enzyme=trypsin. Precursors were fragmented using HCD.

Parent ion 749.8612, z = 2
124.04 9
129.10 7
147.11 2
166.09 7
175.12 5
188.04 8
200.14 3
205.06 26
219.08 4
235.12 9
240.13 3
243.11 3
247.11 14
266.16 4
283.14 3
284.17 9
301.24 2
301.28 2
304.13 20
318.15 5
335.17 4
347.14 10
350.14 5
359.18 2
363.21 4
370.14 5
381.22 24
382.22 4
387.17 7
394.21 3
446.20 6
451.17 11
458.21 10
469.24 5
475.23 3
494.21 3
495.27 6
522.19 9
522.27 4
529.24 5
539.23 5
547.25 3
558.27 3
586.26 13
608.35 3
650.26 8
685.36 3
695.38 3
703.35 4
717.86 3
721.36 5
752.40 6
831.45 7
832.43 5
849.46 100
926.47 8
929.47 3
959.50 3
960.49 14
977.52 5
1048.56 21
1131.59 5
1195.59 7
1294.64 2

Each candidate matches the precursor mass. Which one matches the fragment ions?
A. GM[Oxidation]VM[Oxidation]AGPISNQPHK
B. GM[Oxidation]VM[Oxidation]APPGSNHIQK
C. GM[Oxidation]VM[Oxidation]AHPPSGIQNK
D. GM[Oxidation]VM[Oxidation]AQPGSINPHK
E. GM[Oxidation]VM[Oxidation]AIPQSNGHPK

Result: D, GM[Oxidation]VM[Oxidation]AQPGSINPHK. The b and y ions that match come to 11 for A, 9 for B, 9 for C, 16 for D and 10 for E.

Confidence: confident, 99%
Assigned peaks:
y1-H2O: 129.10
y1: 147.11
b2: 205.06
internal-M[Oxidation]A: 219.08
internal-PH: 235.12
b3-CH4SO: 240.13
internal-M[Oxidation]V: 247.11
y2-H2O: 266.16
internal-QPG: 283.14
y2: 284.17
b3: 304.13
internal-VM[Oxidation]A: 318.15
internal-M[Oxidation]AQ: 347.14
y3-H2O: 363.21
y3: 381.22
b4-CH4SO: 387.17
internal-VM[Oxidation]AQ: 446.20
b4: 451.17
b5-CH4SO: 458.21
y4: 495.27
b6-CH4SO: 586.26
y5: 608.35
b6: 650.26
y6: 695.38
p-CH4SO++: 717.86
y7: 752.40
y8-H2O: 831.45
y8-NH3: 832.43
y8: 849.46
y9-H2O: 959.50
y9-NH3: 960.49
y9: 977.52
y10: 1048.56
y11-CH4SO: 1131.59
y11: 1195.59
y12: 1294.64